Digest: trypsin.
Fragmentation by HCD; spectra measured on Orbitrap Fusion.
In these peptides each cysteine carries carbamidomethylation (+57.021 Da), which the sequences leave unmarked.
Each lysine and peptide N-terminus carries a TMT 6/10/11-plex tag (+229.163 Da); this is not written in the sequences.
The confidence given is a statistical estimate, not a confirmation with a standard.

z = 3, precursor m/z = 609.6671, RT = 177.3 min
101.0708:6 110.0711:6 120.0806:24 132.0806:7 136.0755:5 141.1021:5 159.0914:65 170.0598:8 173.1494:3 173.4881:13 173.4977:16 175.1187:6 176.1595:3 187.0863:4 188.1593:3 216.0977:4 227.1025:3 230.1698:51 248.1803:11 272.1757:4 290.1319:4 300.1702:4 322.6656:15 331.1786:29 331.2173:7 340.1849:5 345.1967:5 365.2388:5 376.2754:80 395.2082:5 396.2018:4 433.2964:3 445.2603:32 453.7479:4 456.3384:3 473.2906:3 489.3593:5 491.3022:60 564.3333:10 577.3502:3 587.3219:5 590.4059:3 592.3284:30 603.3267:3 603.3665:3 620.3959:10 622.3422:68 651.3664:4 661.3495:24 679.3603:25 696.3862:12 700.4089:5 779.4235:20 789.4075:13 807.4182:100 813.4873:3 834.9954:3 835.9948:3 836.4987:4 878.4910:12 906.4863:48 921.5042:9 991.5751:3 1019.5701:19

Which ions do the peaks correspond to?
101.0708 is immonium Q; 120.0806 is immonium F; 159.0914 is immonium W; 216.0977 is internal-SQ; 230.1698 is tag ion; 272.1757 is internal-LW-CO; 300.1702 is internal-LW; 331.2173 is b1; 376.2754 is y1; 396.2018 is y4-NH3^2+; 445.2603 is b2; 473.2906 is y2-H2O; 491.3022 is y2; 564.3333 is a3; 592.3284 is b3; 622.3422 is y3; 651.3664 is a4; 661.3495 is b4-H2O; 679.3603 is b4; 779.4235 is a5; 789.4075 is b5-H2O; 807.4182 is b5; 878.4910 is a6; 906.4863 is b6; 921.5042 is y5; 991.5751 is a7; 1019.5701 is b7

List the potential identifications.
TNFSQVLWMDK
Match confidence: confident